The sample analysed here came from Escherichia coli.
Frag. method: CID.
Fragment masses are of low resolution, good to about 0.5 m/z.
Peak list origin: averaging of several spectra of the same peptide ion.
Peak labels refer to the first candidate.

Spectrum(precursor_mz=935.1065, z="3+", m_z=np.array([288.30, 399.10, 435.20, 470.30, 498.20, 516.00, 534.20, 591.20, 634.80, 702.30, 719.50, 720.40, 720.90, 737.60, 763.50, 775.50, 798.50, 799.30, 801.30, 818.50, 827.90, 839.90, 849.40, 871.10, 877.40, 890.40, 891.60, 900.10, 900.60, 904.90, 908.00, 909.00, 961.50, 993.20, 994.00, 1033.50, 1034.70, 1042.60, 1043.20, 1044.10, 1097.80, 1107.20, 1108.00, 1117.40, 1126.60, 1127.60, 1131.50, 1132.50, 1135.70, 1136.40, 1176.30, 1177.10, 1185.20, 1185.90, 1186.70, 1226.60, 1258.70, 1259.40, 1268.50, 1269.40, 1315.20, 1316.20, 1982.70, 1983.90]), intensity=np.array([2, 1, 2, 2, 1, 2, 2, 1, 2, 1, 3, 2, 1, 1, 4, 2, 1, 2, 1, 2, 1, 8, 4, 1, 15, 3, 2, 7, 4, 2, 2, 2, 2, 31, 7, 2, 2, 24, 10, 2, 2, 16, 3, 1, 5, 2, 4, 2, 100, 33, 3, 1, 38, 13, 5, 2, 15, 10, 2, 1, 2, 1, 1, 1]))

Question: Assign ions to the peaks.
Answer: 775.50 y6 | 890.40 y7 +D | 1131.50 y10 +GLA | 1268.50 y11 +H | 763.50 y14 2+ +SGI | 849.40 y16 2+ +TA | 900.10 y17 2+ +T | 993.20 y19 2+ +DA | 1042.60 y20 2+ +V | 1107.20 y21 2+ +E | 1135.70 y22 2+ +G | 1185.20 y23 2+ +V | 877.40 y25 3+ +IM[+15.9949] | 435.20 b4 | 534.20 b5 +V | 1136.40 b23 2+ | 1126.60 y22-H2O 2+ | 1176.30 y23-H2O 2+ | 1258.70 y24 2+ or b25 2+ | 891.60 y7 isotope | 1132.50 y10 isotope | 1269.40 y11 isotope

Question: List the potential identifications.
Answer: SSIM[+15.9949]VGEVDATTASGIHGLADENEDIR (almost certain, 99%)

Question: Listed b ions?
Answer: b4, b5 and b23.

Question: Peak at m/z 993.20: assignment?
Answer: The peak at m/z 993.20 belongs to y19 2+, i.e. the last 19 residues (DATTASGIHGLADENEDIR), charge 2+.

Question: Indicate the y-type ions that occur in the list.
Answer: y6, y7, y10, y11, y14, y16, y17, y19, y20, y21, y22, y23 and y25.